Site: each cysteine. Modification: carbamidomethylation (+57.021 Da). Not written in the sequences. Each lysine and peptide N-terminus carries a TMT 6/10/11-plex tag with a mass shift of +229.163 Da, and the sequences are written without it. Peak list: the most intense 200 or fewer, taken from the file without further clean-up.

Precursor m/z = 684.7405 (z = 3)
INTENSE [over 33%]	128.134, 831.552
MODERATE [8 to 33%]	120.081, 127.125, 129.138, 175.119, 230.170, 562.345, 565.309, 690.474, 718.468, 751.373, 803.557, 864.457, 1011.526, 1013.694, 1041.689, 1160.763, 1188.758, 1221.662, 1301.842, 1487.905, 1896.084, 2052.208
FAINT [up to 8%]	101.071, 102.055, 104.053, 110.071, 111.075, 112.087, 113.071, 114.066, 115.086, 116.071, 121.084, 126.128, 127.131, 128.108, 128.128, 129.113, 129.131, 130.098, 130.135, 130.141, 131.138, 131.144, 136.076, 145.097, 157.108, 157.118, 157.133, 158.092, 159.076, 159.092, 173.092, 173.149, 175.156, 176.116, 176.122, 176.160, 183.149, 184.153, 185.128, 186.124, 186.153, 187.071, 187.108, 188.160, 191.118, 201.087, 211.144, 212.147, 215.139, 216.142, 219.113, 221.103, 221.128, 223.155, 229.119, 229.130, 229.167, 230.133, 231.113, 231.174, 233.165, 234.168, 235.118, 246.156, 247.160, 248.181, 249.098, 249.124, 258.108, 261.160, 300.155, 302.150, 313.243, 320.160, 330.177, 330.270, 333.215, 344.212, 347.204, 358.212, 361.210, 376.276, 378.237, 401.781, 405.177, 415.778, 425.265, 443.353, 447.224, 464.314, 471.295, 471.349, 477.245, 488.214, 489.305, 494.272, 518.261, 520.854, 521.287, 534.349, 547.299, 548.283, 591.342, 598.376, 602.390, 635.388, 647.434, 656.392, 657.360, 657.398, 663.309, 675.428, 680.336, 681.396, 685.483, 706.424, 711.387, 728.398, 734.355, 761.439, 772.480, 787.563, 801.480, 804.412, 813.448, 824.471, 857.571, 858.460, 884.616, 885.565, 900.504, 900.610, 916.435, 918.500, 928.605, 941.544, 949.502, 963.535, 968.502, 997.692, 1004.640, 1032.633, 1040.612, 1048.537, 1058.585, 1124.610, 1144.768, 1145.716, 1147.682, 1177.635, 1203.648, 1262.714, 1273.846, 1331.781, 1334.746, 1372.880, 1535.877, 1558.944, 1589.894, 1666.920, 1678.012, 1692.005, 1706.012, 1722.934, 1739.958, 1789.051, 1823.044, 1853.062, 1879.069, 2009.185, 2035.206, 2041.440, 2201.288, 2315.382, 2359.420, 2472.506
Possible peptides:
1. MKLPIFIADAFTAR | secure, 99%
Modifications: only the fixed ones | Elemental formula: C91[13C]8H160N20[15N]2O22S | Explained intensity: 82% | Bonds covered: 13 of 13 | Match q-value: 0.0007 | Neutral mass: 2051.200 Da
Assignments:
* 128.13 = tag reporter
* 831.55 = b3
* 1041.69 = b5
* 2052.21 = precursor
* 803.56 = a3
* 565.31 = y5
* 1188.76 = b6
* 1013.69 = a5
* 718.47 = b2
* 1487.91 = b9
* 127.13 = tag reporter
* 230.17 = cleaved tag
* 1221.66 = y11
* 175.12 = y1
* 1011.53 = y9
* 751.37 = y7
* 690.47 = a2
* 1160.76 = a6
* 120.08 = imm F
* 1301.84 = b7
* 864.46 = y8
* 129.14 = tag reporter
* 928.61 = b4
* 680.34 = y6
* 1558.94 = b10
* 361.21 = b1
* 183.15 = internal-LP-CO
* 1372.88 = b8
* 900.61 = a4
* 128.13 = tag reporter
* 158.09 = y1-NH3
* 211.14 = internal-LP
* 127.13 = tag reporter
* 333.22 = a1
* 330.18 = y3-NH3
* 1124.61 = y10
* 130.14 = tag reporter
* 1334.75 = y12
* 358.21 = internal-PIF
* 131.14 = tag reporter
* 126.13 = tag reporter
* 229.13 = y2-NH3
* 1692.01 = y13
* 233.17 = internal-IF-CO
* 130.14 = tag reporter
* 494.27 = y4
* 246.16 = y2
* 261.16 = internal-IF
* 347.20 = y3
* 157.13 = internal-IA-CO
* 1273.85 = a7
* 131.14 = tag reporter
* 112.09 = imm R-NH3
* 173.09 = internal-TA
* 231.17 = cleaved tag+i
* 104.05 = imm M
* 258.11 = internal-ADA
* 300.16 = internal-IAD
* 477.25 = y4-NH3
* 447.22 = internal-FIAD
* 302.15 = internal-AFT-H2O
* 320.16 = internal-AFT
* 145.10 = internal-TA-CO
* 219.11 = internal-AF
* 157.11 = y1-H2O
* 176.12 = y1+i
* 231.11 = internal-FT-H2O
* 471.35 = internal-KL
* 129.13 = tag reporter
* 121.08 = imm F+i
* 405.18 = internal-ADAF
* 663.31 = y6-NH3
* 249.12 = internal-FT
* 1203.65 = y11-H2O
* 187.07 = internal-AD
* 471.30 = internal-LPIF
* 443.35 = internal-KL-CO
* 657.36 = internal-PIFIAD
* 185.13 = internal-IA
* 191.12 = internal-AF-CO
* 1706.01 = b11
* 547.30 = y5-H2O
* 1678.01 = a11
* 212.15 = internal-LP+i
* 1789.05 = b12-H2O
* 184.15 = internal-LP-CO+i
* 221.13 = internal-FT-CO
* 548.28 = y5-NH3
* 230.13 = y2-NH3+i
* 234.17 = internal-IF-CO+i
* 159.08 = internal-AD-CO
* 129.11 = imm R
* 247.16 = y2+i

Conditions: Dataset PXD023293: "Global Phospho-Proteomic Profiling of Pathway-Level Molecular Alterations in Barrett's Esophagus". Sample species: Homo sapiens. Recorded for this sample: material: esophageal biopsy; multiplexed: Barrett's esophagus, paired adjacent normal and non-Barrett's control biopsies. Protease: trypsin. Spectra from Q Exactive HF-X. The peak lists were processed by MaxQuant, which moves fragments of known charge to their 1+ m/z.